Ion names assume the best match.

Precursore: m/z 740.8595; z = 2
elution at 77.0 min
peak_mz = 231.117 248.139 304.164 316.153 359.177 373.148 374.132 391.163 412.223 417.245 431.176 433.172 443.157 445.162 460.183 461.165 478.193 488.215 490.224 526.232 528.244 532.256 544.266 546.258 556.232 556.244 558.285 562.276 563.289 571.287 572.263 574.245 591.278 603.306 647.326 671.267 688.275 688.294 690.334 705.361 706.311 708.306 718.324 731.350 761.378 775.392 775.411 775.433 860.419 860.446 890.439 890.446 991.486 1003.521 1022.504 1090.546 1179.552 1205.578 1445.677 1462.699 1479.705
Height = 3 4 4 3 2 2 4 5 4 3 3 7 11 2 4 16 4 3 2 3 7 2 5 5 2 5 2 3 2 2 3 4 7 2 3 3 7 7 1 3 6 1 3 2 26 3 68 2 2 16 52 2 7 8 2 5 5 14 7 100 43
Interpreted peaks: [(304.164, "y2 +ER"), (417.245, "y3 +I"), (775.411, "y6 +PFN"), (890.439, "y7 +D"), (1003.521, "y8 +I"), (1090.546, "y9 +S"), (1205.578, "y10 +D"), (391.163, "b3 +QFD"), (478.193, "b4 +S"), (591.278, "b5 +I"), (706.311, "b6 +D"), (373.148, "b3-H2O"), (374.132, "b3-NH3"), (460.183, "b4-H2O"), (461.165, "b4-NH3"), (574.245, "b5-NH3"), (688.294, "b6-H2O"), (248.139, "a2"), (316.153, "int(DSI)"), (431.176, "int(DSID)")]
Candidate: QFDSIDPFNIER
Confidence: near certain, 99%
Mods: none | Monoisotopic mass: 1479.6994 Da | Precursor error: +3.4 ppm | Share of listed intensity explained: 41% | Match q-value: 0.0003 | Measured neutral mass: 1479.704 Da | Residues the ladder does not order: Q1-F2, P7-N9, E11-R12
Apparently also in the isolation window: GELGMMVGTLEEGR (2+, m/z 739.85): b5 488.215, y4 490.224, y5 603.306, b7 718.324, y7 761.378, y8 860.446, y9 991.486, y11 1179.552

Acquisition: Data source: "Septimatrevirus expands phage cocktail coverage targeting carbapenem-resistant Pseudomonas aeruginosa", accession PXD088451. enzyme=trypsin. The data come from timsTOF HT.